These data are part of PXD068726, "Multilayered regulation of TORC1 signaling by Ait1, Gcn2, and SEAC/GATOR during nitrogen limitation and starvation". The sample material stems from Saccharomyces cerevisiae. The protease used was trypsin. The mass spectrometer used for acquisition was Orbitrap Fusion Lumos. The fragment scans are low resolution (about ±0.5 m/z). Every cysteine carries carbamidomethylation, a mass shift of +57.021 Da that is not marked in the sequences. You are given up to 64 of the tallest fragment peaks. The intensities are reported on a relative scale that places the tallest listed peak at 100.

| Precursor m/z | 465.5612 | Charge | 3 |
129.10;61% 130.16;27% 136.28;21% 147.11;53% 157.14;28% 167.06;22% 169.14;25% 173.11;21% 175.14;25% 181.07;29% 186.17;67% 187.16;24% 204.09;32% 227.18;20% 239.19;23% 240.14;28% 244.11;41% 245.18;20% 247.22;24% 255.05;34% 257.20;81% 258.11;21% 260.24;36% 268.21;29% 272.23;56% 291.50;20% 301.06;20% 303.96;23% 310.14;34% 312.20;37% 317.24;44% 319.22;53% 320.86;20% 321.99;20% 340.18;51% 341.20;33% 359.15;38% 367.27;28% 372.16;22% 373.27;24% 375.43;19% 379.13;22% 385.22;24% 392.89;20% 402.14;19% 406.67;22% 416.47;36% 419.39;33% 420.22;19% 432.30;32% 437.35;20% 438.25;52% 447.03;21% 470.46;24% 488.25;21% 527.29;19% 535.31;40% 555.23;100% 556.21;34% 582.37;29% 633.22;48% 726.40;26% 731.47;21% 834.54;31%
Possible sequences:
* KQT[Phospho]PENEDLLK 0.99
PTMs: phosphorylation on T3
Elemental formula: C56H96N15O24P
Calculated mass: 1393.6490 Da
Mass error: +9.1 ppm
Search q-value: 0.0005
Protein match: Protein MLP1 (MLP1, Q02455)
Measured neutral mass: 1393.662 Da
Identified fragments:
147.11,y1
260.24,y2
373.27,y3
488.25,y4
731.47,y6
257.20,b2
438.25,b3
535.31,b4
268.21,b4^2
239.19,b2-H2O
240.14,b2-NH3
437.35,b4-H3PO4
129.10,y1-H2O or b2^2